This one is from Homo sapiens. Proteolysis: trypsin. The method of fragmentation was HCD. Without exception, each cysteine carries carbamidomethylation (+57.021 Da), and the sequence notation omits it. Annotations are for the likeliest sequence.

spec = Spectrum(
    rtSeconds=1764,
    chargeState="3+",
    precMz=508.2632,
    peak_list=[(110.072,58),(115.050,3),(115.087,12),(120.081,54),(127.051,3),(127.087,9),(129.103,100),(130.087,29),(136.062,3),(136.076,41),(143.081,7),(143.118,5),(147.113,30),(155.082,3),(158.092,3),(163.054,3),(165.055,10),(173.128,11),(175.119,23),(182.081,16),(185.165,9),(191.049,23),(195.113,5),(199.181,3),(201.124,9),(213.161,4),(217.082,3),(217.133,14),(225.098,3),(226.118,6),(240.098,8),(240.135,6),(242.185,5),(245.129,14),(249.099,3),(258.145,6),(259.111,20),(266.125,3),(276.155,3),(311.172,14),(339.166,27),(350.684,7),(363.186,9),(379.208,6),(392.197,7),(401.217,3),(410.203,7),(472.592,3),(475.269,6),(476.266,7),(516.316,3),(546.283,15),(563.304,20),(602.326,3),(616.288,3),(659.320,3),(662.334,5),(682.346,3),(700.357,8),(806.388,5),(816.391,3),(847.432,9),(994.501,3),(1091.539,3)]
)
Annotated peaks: y1 +K = 147.11, y2 +E = 276.16, y3 +S = 363.19, y4 +L = 476.27, y5 +S = 563.30, y6 +H = 700.36, y6²⁺ = 350.68, y7 +F = 847.43, y8 +F = 994.50, y9 +P = 1091.54, y9²⁺ = 546.28, b1 +(carb)-M(ox) = 191.05, y1-H2O = 129.10, y1-NH3 = 130.09, y2-H2O = 258.15, y6-H2O = 682.35, b2-CH4SO = 240.14, b5-NH3 = 659.32, b6-NH3 = 806.39, a1 = 163.05, internal PFF = 392.20, internal PFFHS = 616.29, immonium H = 110.07, immonium F = 120.08
Putative peptide: (carb)-M(ox)IKPFFHSLSEK
Chance of being right: 0.99
Modifications: carbamylation on the N-terminus and oxidation on M1
Mass error: +1.8 ppm
Intensity explained: 55%
Cleavages seen: 10 of 11
Protein match: Thioredoxin (TXN, P10599)
Location: 37-48
Species: Homo sapiens
Measured neutral mass: 1521.768 Da
Stretches of unproven order: I2-K3